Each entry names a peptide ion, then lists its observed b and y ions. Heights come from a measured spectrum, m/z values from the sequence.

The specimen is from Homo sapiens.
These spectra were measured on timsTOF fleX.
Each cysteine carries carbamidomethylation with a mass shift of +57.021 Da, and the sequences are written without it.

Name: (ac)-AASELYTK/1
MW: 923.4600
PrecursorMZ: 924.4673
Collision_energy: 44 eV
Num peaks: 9
248.160 100 y2
401.167 59 b4
411.224 68 y3
514.251 85 b5
524.308 42 y4
653.350 30 y5
677.314 44 b6
778.362 56 b7
811.420 34 y7

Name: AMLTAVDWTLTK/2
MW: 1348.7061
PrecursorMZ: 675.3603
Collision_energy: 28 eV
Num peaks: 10
316.169 48 b3
417.217 60 b4
587.322 76 b6
648.372 79 y5
763.398 79 y6
862.467 79 y7
933.504 81 y8
989.476 100 b9
1034.552 85 y9
1147.636 31 y10

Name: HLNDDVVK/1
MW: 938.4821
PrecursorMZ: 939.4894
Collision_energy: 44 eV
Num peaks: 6
460.277 100 y4
595.247 52 b5
689.346 36 y6
694.315 31 b6
793.384 46 b7
802.430 49 y7

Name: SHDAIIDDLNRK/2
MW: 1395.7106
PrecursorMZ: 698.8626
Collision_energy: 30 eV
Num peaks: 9
340.125 86 b3
411.162 73 b4
524.246 61 b5
530.341 60 y4
760.395 100 y6
867.384 40 b8
873.479 11 y7
986.563 43 y8
1172.627 78 y10

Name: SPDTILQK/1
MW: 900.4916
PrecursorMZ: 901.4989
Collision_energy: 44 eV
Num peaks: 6
300.119 59 b3
388.255 65 y3
501.340 66 y4
514.251 47 b5
717.414 56 y6
755.393 100 b7

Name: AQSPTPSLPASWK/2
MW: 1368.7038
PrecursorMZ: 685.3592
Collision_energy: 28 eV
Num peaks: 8
287.135 61 b3
582.288 38 b6
588.314 73 y5
782.404 38 b8
885.483 100 y8
986.531 42 y9
1083.583 56 y10
1170.615 55 y11

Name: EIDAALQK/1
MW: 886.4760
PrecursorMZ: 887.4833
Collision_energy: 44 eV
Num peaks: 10
275.171 17 y2
358.161 68 b3
388.255 56 y3
429.198 100 b4
459.293 17 y4
500.235 54 b5
530.330 97 y5
613.319 61 b6
645.357 60 y6
741.378 42 b7

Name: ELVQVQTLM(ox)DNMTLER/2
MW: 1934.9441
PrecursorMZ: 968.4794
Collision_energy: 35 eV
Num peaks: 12
342.202 100 b3
470.261 28 b4
518.293 54 y4
569.329 82 b5
649.334 70 y5
697.388 12 b6
763.377 81 y6
798.436 12 b7
878.404 61 y7
911.520 35 b8
1138.523 69 y9
1367.629 12 y11

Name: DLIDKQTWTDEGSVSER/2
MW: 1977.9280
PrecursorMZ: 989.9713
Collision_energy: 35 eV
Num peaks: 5
577.294 73 y5
585.324 100 b5
634.315 64 y6
814.430 70 b7
1216.584 44 b10

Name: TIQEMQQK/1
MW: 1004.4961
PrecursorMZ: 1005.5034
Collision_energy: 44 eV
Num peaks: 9
403.230 69 y3
472.240 100 b4
534.270 67 y4
603.281 79 b5
663.313 72 y5
731.339 73 b6
791.372 86 y6
859.398 94 b7
904.456 40 y7